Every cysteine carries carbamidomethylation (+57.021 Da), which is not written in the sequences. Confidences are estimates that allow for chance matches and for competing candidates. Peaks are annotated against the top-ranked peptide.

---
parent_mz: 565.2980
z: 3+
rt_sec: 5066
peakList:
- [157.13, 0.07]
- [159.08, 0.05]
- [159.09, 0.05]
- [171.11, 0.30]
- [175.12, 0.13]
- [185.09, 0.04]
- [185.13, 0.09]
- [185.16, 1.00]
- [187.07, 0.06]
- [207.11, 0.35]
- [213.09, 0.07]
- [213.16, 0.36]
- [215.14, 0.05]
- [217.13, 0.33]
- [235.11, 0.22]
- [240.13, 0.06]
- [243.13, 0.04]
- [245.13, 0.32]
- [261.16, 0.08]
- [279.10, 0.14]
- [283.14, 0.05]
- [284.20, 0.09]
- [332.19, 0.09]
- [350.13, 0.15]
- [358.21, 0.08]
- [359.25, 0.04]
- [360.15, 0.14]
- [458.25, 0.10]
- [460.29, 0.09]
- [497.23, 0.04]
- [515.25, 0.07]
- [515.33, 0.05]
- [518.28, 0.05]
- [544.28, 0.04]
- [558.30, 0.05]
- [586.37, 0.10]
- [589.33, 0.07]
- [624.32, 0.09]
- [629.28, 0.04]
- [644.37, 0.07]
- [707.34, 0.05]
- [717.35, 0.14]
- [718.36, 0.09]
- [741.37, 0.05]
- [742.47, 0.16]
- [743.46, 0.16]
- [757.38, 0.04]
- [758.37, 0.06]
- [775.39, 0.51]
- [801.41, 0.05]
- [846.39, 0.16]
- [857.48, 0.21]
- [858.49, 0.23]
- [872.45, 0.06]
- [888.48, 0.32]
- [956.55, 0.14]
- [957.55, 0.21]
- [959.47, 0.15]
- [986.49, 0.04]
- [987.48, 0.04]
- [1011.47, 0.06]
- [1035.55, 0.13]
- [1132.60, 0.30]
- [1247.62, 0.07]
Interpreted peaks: 157.13 -> internal IA-CO; 159.08 -> internal GE-CO; 171.11 -> internal LG; 185.09 -> internal DP-CO; 185.13 -> internal IA; 185.16 -> a(2); 187.07 -> internal GE; 207.11 -> internal AY-CO; 213.09 -> internal DP; 213.16 -> b(2); 217.13 -> internal PF-CO; 235.11 -> internal AY; 245.13 -> internal PF; 261.16 -> y(2); 279.10 -> internal YD; 284.20 -> b(3); 332.19 -> y(3); 350.13 -> internal AYD; 358.21 -> internal PFL; 360.15 -> internal DPF; 460.29 -> y(4); 518.28 -> y(9)^2; 544.28 -> b(5)-H2O; 558.30 -> y(10)-NH3^2; 589.33 -> y(5); 624.32 -> y(11)^2; 741.37 -> y(13)^2; 757.38 -> y(7)-H2O; 758.37 -> y(7)-NH3; 775.39 -> y(7); 888.48 -> y(8); 1035.55 -> y(9); 1132.60 -> y(10); 1247.62 -> y(11)
Candidate: VIAYDPFLGEEKANK 0.99
Modifications: none; Calculated monoisotopic mass: 1692.8723 Da; Bonds covered: 11 of 14; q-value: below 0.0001; Organism: Ruegeria pomeroyi; Observed mass: 1692.872 Da; Residues the ladder does not order: V1-I2, G9-E10, N14-K15

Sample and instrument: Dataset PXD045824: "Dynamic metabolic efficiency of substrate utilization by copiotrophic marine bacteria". Species in the dataset: Alteromonas macleodii and Ruegeria pomeroyi DSS-3. Experimental condition: strain: DSS-3; material: cells; medium: glucose + acetate. Proteolysis was carried out with trypsin. Acquisition instrument: Orbitrap Fusion.